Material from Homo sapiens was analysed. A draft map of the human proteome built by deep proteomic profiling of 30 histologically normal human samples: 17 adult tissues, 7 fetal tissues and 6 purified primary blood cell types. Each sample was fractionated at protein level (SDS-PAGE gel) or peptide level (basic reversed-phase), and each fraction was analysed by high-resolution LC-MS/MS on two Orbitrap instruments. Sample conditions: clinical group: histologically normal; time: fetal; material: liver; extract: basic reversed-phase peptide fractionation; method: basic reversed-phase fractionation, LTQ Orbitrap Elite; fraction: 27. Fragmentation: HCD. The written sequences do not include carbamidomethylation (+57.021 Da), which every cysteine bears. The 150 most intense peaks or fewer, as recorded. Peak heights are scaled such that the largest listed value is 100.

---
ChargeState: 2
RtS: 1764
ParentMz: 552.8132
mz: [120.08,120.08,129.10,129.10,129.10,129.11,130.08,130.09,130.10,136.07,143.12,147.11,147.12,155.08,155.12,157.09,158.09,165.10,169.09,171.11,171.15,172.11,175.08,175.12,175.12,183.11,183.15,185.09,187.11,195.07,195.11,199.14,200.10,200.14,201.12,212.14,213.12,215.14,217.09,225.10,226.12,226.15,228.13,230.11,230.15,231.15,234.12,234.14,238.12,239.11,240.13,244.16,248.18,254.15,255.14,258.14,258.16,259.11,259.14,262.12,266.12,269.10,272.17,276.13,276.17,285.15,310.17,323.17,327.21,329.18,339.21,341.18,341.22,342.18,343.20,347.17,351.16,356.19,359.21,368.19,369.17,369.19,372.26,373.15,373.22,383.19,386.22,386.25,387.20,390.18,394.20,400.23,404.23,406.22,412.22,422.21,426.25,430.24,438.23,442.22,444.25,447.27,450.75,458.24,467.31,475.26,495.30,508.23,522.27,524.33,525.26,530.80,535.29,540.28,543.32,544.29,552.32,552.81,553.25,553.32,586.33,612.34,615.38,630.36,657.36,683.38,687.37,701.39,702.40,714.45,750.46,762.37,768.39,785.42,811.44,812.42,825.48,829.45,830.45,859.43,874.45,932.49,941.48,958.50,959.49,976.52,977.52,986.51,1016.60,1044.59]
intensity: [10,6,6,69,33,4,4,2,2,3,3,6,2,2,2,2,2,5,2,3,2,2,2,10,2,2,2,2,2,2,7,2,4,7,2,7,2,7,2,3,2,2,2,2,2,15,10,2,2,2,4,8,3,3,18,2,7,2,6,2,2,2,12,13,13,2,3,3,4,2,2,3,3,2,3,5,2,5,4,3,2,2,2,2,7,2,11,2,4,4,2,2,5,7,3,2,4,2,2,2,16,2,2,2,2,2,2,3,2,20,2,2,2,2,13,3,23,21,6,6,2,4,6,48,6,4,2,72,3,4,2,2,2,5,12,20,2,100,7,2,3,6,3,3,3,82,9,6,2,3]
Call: KFQASVATPR
Estimated confidence: confident, 99%
Formula: C49H81N15O14; Calculated mass: 1103.6087 Da; Precursor mass error: +2.8 ppm; Intensity explained: 57%; Bond coverage: 9 of 9; Order not fixed by the main ion series: none
Peak annotations: y1+ +R = 175.12, y2+ +P = 272.17, y3+ +T = 373.22, y4+ +A = 444.25, y5+ +V = 543.32, y6+ +S = 630.36, y7+ +A = 701.39, y8+ +Q = 829.45, y9+ +F = 976.52, b2+ +KF = 276.17, b3+ +Q = 404.23, b4+ +A = 475.26, y1-NH3+ = 158.09, y2-NH3+ = 255.14, y3-NH3+ = 356.19, y4-H2O+ = 426.25, y6-H2O+ = 612.34, y7-H2O+ = 683.38, y8-H2O+ = 811.44, y8-NH3+ = 812.42, y8-H2O++ = 406.22, y9-H2O+ = 958.50, y9-NH3+ = 959.49, b2-H2O+ = 258.16, b2-NH3+ = 259.14, b3-H2O+ = 386.22, b3-NH3+ = 387.20, b4-NH3+ = 458.24, a2+ = 248.18, a4+ = 447.27, prec-NH3++ = 544.29, prec++ = 552.81, int. SV-H2O = 169.09, int. VA = 171.11, int. QA-CO = 172.11, int. SV = 187.11, int. QA = 200.10, int. ASV-H2O = 240.13, int. ASV = 258.14, int. FQ = 276.13, int. ASVA = 329.18, int. FQA = 347.17, Imm-F = 120.08, prec++ isotope = 553.32, y7+ isotope = 702.40, y8+ isotope = 830.45, y9+ isotope = 977.52